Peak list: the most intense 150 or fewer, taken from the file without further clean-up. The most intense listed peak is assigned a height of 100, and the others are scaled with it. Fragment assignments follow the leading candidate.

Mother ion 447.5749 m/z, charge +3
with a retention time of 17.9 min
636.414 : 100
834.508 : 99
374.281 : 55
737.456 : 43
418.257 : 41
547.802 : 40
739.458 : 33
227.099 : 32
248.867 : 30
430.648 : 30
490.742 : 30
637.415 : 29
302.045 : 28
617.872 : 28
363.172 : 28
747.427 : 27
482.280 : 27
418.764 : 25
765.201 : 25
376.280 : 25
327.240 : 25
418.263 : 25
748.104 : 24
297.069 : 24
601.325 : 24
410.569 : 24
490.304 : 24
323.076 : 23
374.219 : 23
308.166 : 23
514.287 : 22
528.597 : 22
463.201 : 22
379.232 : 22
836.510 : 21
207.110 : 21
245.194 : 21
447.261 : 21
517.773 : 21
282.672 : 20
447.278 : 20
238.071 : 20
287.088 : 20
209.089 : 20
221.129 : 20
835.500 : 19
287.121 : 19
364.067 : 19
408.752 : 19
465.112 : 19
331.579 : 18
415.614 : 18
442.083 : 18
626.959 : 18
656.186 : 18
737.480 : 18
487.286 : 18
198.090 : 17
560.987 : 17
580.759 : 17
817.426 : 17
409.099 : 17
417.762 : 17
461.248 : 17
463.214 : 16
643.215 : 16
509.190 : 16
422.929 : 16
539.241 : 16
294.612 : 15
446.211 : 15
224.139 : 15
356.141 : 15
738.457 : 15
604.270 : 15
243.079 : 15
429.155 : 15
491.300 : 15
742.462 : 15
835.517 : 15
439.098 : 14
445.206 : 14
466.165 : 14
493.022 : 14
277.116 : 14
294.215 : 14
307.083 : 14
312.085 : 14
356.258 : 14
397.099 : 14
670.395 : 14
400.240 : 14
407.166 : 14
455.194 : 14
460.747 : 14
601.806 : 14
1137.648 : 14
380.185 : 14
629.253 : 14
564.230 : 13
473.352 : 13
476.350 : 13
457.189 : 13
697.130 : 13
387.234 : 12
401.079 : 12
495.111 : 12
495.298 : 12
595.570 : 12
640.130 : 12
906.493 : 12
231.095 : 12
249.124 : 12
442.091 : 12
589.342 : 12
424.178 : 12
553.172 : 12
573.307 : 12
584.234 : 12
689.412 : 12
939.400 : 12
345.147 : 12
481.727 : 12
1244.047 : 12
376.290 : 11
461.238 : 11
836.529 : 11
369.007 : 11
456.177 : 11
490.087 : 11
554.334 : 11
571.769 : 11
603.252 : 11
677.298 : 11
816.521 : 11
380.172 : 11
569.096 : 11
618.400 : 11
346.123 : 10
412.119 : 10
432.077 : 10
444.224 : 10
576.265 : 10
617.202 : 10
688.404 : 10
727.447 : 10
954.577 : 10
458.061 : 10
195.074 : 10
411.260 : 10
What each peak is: 374.281 (y3+); 473.352 (y4+); 636.414 (y5+); 737.456 (y6+); 834.508 (y7+); 417.762 (y7++); 482.280 (y8++); 249.124 (b2+); 604.270 (b5+); 816.521 (y7-H2O+); 408.752 (y7-H2O++); 221.129 (a2+); 637.415 (y5+ M+1); 738.457 (y6+ M+1); 835.517 (y7+ M+1)
Candidate sequences: {"TFEEPTYVKVK": 0.99}
PTMs: none; Elemental formula: C63H97N13O19; Calculated mass: 1339.7024 Da; Share of listed intensity explained: 18%; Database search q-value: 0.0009; Observed mass: 1339.703 Da; Order not shown by the fragments: T1-F2, K9-K11

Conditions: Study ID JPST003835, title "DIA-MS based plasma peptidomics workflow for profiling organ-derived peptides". Source organism: Mus musculus. Experimental condition: material: kidney; extract: endogenous peptide extract. Undigested sample; no protease applied. The measurements were made on timsTOF HT.